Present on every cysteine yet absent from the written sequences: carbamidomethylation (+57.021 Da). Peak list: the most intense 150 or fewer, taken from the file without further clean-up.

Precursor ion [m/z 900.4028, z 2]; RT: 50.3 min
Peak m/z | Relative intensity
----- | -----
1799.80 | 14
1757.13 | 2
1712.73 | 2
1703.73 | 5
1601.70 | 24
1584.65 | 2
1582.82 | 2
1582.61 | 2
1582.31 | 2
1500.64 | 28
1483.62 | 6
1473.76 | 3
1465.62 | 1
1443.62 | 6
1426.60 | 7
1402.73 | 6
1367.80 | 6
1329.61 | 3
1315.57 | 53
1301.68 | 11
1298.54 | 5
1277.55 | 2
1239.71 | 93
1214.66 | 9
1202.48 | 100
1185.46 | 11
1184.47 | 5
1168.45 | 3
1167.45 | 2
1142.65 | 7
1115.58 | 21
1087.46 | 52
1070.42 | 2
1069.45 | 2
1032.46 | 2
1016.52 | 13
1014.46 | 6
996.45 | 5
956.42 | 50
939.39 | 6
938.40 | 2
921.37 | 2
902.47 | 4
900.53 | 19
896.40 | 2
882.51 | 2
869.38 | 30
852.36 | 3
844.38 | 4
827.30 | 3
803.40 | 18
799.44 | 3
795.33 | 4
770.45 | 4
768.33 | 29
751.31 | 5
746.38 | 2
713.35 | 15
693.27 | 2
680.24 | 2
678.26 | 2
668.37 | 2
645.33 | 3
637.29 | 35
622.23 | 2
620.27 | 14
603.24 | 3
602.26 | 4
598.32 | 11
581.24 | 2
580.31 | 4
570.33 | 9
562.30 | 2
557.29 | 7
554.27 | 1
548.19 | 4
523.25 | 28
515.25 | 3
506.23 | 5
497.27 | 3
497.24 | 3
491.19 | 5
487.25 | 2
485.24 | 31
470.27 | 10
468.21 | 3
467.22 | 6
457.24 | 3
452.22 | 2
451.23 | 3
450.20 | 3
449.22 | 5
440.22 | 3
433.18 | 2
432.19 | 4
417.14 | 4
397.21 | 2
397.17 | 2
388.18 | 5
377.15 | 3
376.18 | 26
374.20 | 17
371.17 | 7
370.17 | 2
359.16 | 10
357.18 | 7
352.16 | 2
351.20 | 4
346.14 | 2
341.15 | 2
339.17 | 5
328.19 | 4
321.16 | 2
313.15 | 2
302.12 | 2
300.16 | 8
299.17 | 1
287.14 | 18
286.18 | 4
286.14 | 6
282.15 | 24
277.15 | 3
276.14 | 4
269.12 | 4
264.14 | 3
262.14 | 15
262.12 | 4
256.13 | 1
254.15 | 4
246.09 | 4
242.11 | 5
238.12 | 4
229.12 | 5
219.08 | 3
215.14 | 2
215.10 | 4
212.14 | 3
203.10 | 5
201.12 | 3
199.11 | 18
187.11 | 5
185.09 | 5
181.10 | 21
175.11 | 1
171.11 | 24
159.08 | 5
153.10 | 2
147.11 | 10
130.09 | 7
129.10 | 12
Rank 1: PTTGQIDMSTMNFNDK (confidence 0.99)
Mods: none
Precursor error: +2.5 ppm
Matched intensity: 67%
Bond coverage: 14 of 15
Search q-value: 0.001
Precursor neutral mass: 1798.791 Da
Residues the ladder does not order: P1-T2
Peak annotations: y10 1202.48 | y11 1315.57 | y9 1087.46 | y8 956.42 | y5 637.29 | b5 485.24 | y7 869.38 | y6 768.33 | y4 523.25 | y13 1500.64 | y3 376.18 | y14 1601.70 | a2 171.11 | b3-18 282.15 | b2-18 181.10 | int TGQ 287.14 | b2 199.11 | y2 262.14 | b7 713.35 | prec 1799.80 | y5-17 620.27 | y1-18 129.10 | b6 598.32 | y10-17 1185.46 | y1 147.11 | y3-17 359.16 | a6 570.33 | b3 300.16 | y1-17 130.09 | b4 357.18 | y12-17 1426.60 | b5-18 467.22 | y8-17 939.39 | y12 1443.62 | y13-17 1483.62 | b10-18 1014.46 | int ID 229.12 | y4-17 506.23 | int TT-18 185.09 | int NFND 491.19 | y6-17 751.31 | int TG 159.08 | b4-18 339.17 | int TT 203.10 | y11-17 1298.54 | int TTGQ 388.18 | y10-18 1184.47 | int NF 262.12 | b6-18 580.31 | int MN 246.09 | b8 844.38 | int TGQ-18 269.12 | y7-17 852.36 | int ID-28 201.12 | a5 457.24 | int FND 377.15 | int MS 219.08 | b5-17 468.21 | y9-17 1070.42 | y9-18 1069.45 | b12 1277.55 | b10 1032.46 | y8-18 938.40 | int GQI 299.17 | int TT-28 175.11

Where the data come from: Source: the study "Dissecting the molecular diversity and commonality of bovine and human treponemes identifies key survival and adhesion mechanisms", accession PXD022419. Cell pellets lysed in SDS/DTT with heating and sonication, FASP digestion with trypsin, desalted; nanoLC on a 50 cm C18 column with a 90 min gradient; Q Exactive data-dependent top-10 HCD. Experimental condition: organism: Treponema phagedenis; material: cell pellet. The digestion used trypsin. Instrument | Q Exactive.